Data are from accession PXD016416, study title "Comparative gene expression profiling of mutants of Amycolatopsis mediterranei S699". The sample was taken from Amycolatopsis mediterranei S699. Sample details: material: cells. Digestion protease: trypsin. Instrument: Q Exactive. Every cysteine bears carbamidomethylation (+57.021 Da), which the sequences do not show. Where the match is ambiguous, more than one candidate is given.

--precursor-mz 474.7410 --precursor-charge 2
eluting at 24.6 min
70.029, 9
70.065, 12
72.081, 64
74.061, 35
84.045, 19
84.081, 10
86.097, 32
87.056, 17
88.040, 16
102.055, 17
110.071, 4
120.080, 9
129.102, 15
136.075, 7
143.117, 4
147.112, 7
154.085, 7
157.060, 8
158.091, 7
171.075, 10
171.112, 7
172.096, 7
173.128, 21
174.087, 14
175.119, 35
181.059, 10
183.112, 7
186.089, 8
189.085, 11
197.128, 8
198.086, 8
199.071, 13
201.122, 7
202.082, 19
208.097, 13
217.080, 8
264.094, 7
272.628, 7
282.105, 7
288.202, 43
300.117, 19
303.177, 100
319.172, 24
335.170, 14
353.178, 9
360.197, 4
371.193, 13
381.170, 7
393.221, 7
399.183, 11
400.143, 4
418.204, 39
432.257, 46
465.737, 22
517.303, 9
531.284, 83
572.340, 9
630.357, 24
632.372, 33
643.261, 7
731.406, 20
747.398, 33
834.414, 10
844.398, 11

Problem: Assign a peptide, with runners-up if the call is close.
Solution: NSDTVIGSR
Confidence: 0.85
Competing matches: ESTVIDQR selected as M+1 (0.05)
Different peptides fit this precursor.

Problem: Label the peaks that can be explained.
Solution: Imm-V = 72.081, y4 = 432.257, Imm-T = 74.061, y1 = 175.119, y7 = 747.398, y6 = 632.372, Imm-L/I = 86.097, y3 = 319.172, precursor-H2O²⁺ = 465.737, b2 = 202.082, a1 = 87.056, Imm-D = 88.040, a2 = 174.087, y1-NH3 = 158.091, b4-H2O = 400.143

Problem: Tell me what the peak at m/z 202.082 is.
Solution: mz=202.082; ion=b2; description=the first 2 residues (NS), charge 1+